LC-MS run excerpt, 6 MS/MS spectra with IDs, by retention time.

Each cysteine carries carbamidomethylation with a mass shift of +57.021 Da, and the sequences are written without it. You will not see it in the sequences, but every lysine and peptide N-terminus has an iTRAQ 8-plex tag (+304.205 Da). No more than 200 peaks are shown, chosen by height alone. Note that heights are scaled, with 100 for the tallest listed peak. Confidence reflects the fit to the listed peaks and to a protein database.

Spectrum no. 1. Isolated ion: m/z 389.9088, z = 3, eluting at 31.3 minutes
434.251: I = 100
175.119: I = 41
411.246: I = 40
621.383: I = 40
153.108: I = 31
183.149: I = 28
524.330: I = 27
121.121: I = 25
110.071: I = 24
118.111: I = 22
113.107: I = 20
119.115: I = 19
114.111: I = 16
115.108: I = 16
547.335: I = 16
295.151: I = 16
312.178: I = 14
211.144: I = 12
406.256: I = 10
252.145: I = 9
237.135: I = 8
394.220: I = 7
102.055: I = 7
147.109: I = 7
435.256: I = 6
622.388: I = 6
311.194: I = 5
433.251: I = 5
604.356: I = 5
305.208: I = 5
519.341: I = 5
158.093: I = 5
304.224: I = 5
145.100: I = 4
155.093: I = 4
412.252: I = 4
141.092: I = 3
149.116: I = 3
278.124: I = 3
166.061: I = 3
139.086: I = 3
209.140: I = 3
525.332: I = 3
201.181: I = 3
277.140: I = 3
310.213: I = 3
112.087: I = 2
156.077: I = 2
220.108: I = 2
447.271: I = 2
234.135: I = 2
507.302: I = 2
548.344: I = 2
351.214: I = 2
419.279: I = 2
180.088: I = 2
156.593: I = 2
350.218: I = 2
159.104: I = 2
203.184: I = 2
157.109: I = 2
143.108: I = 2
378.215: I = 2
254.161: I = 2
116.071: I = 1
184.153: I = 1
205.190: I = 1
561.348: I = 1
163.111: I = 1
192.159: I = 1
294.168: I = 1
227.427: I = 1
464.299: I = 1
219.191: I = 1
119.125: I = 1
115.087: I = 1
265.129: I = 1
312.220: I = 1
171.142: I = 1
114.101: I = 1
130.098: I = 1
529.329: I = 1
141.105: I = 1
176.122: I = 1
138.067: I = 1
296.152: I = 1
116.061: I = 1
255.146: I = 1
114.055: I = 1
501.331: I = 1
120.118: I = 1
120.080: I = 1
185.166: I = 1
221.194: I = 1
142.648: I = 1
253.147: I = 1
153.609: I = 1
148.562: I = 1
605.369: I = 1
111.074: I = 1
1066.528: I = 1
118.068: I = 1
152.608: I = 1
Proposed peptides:
  EIPIVHR [90%]
  ELPIVHR [10%]
I/L variants: identical fragment masses.
Elemental formula: C46[13C]7H90N15[15N]O13
Backbone bonds with an ion: 6 of 6
Stretches of unproven order: none
Ion assignments, assuming the first: y1 (175.12) | y2 (312.18) | y2^2+ (156.59) | y3 (411.25) | y4 (524.33) | y5 (621.38) | y5^2+ (311.19) | b1 (434.25) | b2 (547.34) | y1-H2O (157.11) | y1-NH3 (158.09) | y2-H2O (294.17) | y2-NH3 (295.15) | y3-NH3 (394.22) | y4-NH3 (507.30) | y5-NH3 (604.36) | b2-H2O (529.33) | a1 (406.26) | a2 (519.34) | int(IP-CO) (183.15) | int(VH-CO) (209.14) | int(IP) (211.14) | int(VH) (237.14) | int(PIV) (310.21) | int(IVH) (350.22) | int(PIVH) (447.27) | Imm-E (102.06) | Imm-H (110.07) | Imm-R-NH3 (112.09) | reporter ion (113.11) | reporter ion (114.11) | reporter ion (115.11) | reporter ion (118.11) | reporter ion (119.12) | reporter ion (120.12) | reporter ion (121.12) | Imm-H isotope (111.07) | y1 isotope (176.12) | int(IP-CO) isotope (184.15) | y2-NH3 isotope (296.15) | y3 isotope (412.25) | b1 isotope (435.26) | y4 isotope (525.33) | y5 isotope (622.39)

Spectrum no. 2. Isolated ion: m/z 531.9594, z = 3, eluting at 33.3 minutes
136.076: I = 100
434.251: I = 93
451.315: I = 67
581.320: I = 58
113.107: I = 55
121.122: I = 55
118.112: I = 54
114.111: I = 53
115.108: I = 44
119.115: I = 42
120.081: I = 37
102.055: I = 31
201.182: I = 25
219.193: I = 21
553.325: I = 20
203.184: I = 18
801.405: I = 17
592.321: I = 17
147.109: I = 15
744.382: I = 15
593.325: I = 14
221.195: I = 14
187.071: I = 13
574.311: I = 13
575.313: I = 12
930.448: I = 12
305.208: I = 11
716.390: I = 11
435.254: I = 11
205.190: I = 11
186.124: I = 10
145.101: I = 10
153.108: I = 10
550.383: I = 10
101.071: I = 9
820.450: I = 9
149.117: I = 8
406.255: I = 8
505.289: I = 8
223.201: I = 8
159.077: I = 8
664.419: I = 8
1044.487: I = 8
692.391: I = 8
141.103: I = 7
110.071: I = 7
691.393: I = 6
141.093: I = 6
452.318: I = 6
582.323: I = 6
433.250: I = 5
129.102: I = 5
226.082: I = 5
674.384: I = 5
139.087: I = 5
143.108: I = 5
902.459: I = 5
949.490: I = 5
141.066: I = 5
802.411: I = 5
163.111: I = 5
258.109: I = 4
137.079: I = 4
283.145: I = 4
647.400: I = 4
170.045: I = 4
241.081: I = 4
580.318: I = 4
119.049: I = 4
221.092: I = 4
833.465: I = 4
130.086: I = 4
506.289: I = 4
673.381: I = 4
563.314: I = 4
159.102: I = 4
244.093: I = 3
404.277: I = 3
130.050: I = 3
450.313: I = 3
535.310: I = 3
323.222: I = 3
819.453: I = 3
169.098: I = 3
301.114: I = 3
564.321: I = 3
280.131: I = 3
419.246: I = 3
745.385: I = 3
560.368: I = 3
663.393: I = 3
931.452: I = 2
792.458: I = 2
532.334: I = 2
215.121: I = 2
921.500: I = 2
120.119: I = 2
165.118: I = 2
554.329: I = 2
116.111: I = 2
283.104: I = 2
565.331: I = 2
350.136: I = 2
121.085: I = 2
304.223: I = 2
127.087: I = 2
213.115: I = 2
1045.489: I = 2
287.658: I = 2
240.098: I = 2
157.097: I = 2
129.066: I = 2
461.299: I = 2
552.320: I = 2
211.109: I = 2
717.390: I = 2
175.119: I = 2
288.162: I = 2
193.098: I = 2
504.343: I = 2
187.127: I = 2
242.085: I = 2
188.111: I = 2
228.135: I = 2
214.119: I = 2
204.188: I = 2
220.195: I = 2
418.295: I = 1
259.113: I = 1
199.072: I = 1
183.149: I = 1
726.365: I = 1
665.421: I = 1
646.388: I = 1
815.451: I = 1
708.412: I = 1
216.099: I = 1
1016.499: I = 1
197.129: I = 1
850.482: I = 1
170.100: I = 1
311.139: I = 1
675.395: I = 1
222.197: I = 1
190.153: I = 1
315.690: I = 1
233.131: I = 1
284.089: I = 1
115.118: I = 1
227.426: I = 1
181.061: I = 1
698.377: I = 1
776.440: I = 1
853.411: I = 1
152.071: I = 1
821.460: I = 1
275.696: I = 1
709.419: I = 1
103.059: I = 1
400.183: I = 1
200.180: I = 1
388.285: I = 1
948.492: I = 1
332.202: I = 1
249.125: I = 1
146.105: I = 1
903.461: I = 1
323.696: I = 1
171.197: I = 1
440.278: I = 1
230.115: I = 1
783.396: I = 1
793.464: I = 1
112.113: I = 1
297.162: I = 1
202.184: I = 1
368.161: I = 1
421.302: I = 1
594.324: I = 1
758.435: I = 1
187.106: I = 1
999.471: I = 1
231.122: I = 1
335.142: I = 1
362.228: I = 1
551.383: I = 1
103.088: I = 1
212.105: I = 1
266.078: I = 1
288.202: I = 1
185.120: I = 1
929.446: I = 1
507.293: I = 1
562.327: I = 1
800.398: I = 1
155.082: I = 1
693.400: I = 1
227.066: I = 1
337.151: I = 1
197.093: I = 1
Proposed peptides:
  EFYGENVK [99%]
Elemental formula: C59[13C]14H112N16[15N]2O21
Backbone bonds with an ion: 7 of 7
Stretches of unproven order: none
Ion assignments: y1 (451.32) | y2 (550.38) | y2^2+ (275.70) | y3 (664.42) | y5 (850.48) | b1 (434.25) | b2 (581.32) | b3 (744.38) | b4 (801.41) | b5 (930.45) | b6 (1044.49) | y3-NH3 (647.40) | y4-NH3 (776.44) | y5-NH3 (833.47) | b2-H2O (563.31) | b3-H2O (726.37) | b4-H2O (783.40) | a1 (406.26) | a2 (553.33) | a3 (716.39) | a6 (1016.50) | int(GE-CO) (159.08) | int(NV-CO) (186.12) | int(GE) (187.07) | int(YG-CO) (193.10) | int(NV) (214.12) | int(EN-CO) (216.10) | int(YG) (221.09) | int(EN-H2O) (226.08) | int(EN) (244.09) | int(GEN-H2O) (283.10) | int(FY-CO) (283.15) | int(GEN) (301.11) | int(FY) (311.14) | int(FYG) (368.16) | int(GENV) (400.18) | Imm-E (102.06) | Imm-Y (136.08) | reporter ion (113.11) | reporter ion (114.11) | reporter ion (115.11) | reporter ion (115.12) | reporter ion (116.11) | reporter ion (118.11) | reporter ion (119.12) | reporter ion (120.12) | reporter ion (121.12) | Imm-E isotope (103.06) | Imm-Y isotope (137.08) | int(NV-CO) isotope (187.13) | b1 isotope (435.25) | y1 isotope (452.32) | y2 isotope (551.38) | a2 isotope (554.33) | b2 isotope (582.32) | y3 isotope (665.42) | a3 isotope (717.39) | b3 isotope (745.39) | b4 isotope (802.41) | b5 isotope (931.45) | b6 isotope (1045.49)

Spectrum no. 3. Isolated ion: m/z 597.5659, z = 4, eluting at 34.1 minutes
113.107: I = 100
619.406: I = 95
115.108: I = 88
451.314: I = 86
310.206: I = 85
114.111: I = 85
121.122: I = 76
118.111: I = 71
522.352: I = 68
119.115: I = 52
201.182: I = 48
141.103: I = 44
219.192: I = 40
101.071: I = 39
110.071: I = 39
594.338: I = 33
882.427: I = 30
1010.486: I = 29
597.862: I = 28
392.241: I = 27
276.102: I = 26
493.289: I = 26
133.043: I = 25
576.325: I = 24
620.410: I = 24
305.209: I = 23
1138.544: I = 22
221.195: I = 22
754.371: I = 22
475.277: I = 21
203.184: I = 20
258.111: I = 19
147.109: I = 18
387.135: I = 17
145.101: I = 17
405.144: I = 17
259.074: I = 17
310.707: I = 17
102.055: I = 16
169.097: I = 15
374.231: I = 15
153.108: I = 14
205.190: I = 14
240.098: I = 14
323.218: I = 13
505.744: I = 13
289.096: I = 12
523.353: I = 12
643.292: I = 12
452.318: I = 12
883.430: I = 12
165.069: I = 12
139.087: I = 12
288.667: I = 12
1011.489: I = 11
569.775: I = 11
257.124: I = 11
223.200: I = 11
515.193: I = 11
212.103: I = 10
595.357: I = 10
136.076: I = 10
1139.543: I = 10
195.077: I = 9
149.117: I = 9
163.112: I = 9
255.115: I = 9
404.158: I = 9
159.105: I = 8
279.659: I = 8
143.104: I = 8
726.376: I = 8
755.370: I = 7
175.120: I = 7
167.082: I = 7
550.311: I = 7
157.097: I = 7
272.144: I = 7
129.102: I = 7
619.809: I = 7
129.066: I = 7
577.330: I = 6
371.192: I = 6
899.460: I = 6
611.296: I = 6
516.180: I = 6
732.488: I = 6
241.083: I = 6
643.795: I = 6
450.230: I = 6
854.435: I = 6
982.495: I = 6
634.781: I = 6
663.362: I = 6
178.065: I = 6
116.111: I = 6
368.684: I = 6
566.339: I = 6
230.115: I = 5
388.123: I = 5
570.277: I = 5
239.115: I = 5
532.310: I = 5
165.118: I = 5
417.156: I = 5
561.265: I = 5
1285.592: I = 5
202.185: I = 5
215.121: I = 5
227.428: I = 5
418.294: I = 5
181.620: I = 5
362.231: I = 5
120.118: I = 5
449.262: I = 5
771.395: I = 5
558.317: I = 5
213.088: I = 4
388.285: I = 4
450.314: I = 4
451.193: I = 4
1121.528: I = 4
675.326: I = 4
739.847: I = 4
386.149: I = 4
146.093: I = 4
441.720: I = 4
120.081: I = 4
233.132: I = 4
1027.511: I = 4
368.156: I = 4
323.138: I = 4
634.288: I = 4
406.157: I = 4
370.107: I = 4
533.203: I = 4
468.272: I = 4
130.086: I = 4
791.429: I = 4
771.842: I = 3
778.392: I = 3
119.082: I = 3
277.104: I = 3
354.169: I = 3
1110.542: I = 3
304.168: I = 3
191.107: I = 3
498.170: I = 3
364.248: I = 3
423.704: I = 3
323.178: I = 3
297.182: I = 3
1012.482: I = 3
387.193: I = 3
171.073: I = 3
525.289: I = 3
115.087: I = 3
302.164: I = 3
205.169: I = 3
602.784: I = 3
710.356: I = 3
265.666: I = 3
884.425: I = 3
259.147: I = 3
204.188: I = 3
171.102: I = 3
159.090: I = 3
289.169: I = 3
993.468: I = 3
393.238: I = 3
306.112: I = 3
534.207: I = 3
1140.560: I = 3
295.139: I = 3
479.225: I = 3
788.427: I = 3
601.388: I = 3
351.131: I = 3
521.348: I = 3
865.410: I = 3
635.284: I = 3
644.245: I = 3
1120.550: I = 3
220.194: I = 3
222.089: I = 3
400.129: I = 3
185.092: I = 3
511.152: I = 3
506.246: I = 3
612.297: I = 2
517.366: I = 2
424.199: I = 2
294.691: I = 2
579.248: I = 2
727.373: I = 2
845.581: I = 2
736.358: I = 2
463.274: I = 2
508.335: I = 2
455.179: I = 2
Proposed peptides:
  STTCQQQM[Oxidation]QELLPAK [99%]
Elemental formula: C86[13C]14H171N27[15N]2O33S2
Backbone bonds with an ion: 13 of 14
Stretches of unproven order: Q9-E10
Ion assignments: y1 (451.31) | y2 (522.35) | y3 (619.41) | y3^2+ (310.21) | y4 (732.49) | y5 (845.58) | b1 (392.24) | b2 (493.29) | b3 (594.34) | b4 (754.37) | b5 (882.43) | b6 (1010.49) | b7 (1138.54) | b8 (1285.59) | b2-H2O (475.28) | b3-H2O (576.33) | b4-H2O (736.36) | b5-NH3 (865.41) | b6-NH3 (993.47) | b7-NH3 (1121.53) | a1 (364.25) | a3 (566.34) | a4 (726.38) | a5 (854.44) | a6 (982.50) | a7 (1110.54) | int(QEL) (371.19) | int(M[Oxidation]QE-H2O) (387.14) | int(QQM[Oxidation]) (404.16) | int(M[Oxidation]QE) (405.14) | int(CQQ) (417.16) | int(QM[Oxidation]QE) (533.20) | Imm-Q (101.07) | Imm-E (102.06) | Imm-C(cam) (133.04) | reporter ion (113.11) | reporter ion (114.11) | reporter ion (115.11) | reporter ion (116.11) | reporter ion (118.11) | reporter ion (119.12) | reporter ion (120.12) | reporter ion (121.12) | y3^2+ isotope (310.71) | y1 isotope (452.32) | y2 isotope (523.35) | b3-H2O isotope (577.33) | y3 isotope (620.41) | a4 isotope (727.37) | b4 isotope (755.37) | b5 isotope (883.43) | b6 isotope (1011.49) | b7 isotope (1139.54)

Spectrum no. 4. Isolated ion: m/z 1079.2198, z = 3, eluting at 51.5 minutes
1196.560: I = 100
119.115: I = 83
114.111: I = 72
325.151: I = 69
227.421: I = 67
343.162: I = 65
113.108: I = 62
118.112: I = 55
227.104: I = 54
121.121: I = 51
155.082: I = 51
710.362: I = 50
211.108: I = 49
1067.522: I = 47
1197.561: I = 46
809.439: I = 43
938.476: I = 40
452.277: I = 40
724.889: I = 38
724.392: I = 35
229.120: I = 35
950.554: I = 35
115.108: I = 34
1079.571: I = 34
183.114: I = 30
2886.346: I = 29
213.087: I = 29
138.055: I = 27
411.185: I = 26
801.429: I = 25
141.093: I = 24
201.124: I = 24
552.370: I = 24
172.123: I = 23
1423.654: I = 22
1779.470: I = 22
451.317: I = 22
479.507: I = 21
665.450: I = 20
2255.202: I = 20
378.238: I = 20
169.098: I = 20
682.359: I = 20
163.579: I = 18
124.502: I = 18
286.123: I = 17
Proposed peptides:
  FEEVEEEPEVIPGPPSESPGMLTK [99%]
Elemental formula: C130[13C]14H227N31[15N]2O48S
Backbone bonds with an ion: 12 of 23
Stretches of unproven order: P8-I11, P12-G13, P14-S18, P19-M21
Ion assignments: y1 (451.32) | y2 (552.37) | y3 (665.45) | y6 (950.55) | y11^2+ (724.39) | y13^2+ (801.43) | b1 (452.28) | b3 (710.36) | b4 (809.44) | b5 (938.48) | b6 (1067.52) | b7 (1196.56) | a3 (682.36) | int(PGM) (286.12) | int(PPSE) (411.19) | reporter ion (113.11) | reporter ion (114.11) | reporter ion (115.11) | reporter ion (118.11) | reporter ion (119.12) | reporter ion (121.12) | y11^2+ isotope (724.89) | b7 isotope (1197.56)

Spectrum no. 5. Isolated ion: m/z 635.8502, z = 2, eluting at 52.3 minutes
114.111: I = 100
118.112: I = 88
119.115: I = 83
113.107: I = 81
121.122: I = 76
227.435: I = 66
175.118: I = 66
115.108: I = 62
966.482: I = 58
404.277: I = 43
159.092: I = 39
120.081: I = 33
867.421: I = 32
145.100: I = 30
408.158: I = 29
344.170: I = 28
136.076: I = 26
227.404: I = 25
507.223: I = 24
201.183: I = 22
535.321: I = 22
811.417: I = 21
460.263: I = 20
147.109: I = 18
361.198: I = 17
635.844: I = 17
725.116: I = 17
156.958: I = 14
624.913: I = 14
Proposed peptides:
  VMFEVWR [98%]
Elemental formula: C53[13C]7H91N14[15N]O13S
Backbone bonds with an ion: 5 of 6
Stretches of unproven order: F3-E4
Ion assignments: y1 (175.12) | y2 (361.20) | y3 (460.26) | y6 (867.42) | b1 (404.28) | b2 (535.32) | b4 (811.42) | y2-NH3 (344.17) | precursor^2+ (635.84) | int(MFE) (408.16) | int(MFEV) (507.22) | Imm-W (159.09) | reporter ion (113.11) | reporter ion (114.11) | reporter ion (115.11) | reporter ion (118.11) | reporter ion (119.12) | reporter ion (121.12)

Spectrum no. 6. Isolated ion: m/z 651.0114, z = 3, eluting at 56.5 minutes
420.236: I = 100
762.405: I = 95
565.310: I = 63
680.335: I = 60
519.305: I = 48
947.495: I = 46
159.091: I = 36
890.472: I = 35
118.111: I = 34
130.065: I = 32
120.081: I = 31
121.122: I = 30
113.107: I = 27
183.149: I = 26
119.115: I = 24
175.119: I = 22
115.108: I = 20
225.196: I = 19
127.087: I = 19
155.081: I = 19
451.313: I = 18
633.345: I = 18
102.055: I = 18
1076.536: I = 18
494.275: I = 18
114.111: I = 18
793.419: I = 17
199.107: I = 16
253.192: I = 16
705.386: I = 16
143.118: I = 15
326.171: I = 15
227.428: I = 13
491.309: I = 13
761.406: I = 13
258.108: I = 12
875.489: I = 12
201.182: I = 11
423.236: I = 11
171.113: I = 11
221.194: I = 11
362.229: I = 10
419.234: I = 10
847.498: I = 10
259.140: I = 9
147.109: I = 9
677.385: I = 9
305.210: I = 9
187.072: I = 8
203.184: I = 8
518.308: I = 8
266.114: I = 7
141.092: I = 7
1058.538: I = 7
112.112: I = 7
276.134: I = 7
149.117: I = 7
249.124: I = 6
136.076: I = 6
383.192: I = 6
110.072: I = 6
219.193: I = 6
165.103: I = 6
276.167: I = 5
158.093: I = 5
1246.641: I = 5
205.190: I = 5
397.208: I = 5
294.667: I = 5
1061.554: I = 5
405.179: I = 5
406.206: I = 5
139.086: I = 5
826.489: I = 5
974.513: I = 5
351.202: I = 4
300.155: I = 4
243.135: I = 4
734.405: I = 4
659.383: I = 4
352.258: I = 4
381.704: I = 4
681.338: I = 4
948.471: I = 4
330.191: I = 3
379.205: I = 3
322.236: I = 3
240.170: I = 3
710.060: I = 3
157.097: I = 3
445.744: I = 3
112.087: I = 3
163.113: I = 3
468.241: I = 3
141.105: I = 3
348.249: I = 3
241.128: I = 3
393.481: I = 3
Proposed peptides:
  DVWGIEGPIDAAFTR [99%]
Elemental formula: C82[13C]7H135N22[15N]O26
Backbone bonds with an ion: 14 of 14
Stretches of unproven order: none
Ion assignments: y1 (175.12) | y2 (276.17) | y3 (423.24) | y4 (494.28) | y5 (565.31) | y6 (680.34) | y7 (793.42) | y7^2+ (397.21) | y8 (890.47) | y8^2+ (445.74) | y9 (947.50) | y10 (1076.54) | y12 (1246.64) | b1 (420.24) | b2 (519.31) | b3 (705.39) | b4 (762.41) | b5 (875.49) | b7 (1061.55) | y1-NH3 (158.09) | y2-NH3 (259.14) | y3-NH3 (406.21) | y10-H2O (1058.54) | a2 (491.31) | a3 (677.39) | a5 (847.50) | int(GP-CO) (127.09) | int(GI-CO) (143.12) | int(GP) (155.08) | int(GI) (171.11) | int(EG) (187.07) | int(IE) (243.14) | int(FT) (249.12) | int(DAA) (258.11) | int(GIE) (300.16) | int(PID) (326.17) | int(GPID) (383.19) | int(DAAF) (405.18) | int(PIDAA) (468.24) | Imm-E (102.06) | Imm-R-NH3 (112.09) | Imm-W (159.09) | whole tag (305.21) | reporter ion (113.11) | reporter ion (114.11) | reporter ion (115.11) | reporter ion (118.11) | reporter ion (119.12) | reporter ion (121.12) | y6 isotope (681.34)

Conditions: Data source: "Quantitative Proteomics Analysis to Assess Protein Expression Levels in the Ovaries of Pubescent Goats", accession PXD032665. Sample origin: Capra hircus. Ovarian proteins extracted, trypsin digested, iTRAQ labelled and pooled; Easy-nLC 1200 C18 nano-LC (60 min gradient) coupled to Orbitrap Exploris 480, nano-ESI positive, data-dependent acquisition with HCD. Recorded for this sample: strain: Anhui white goat; material: ovary; itraq mix: prepubertal and pubertal ovaries. Protease: trypsin.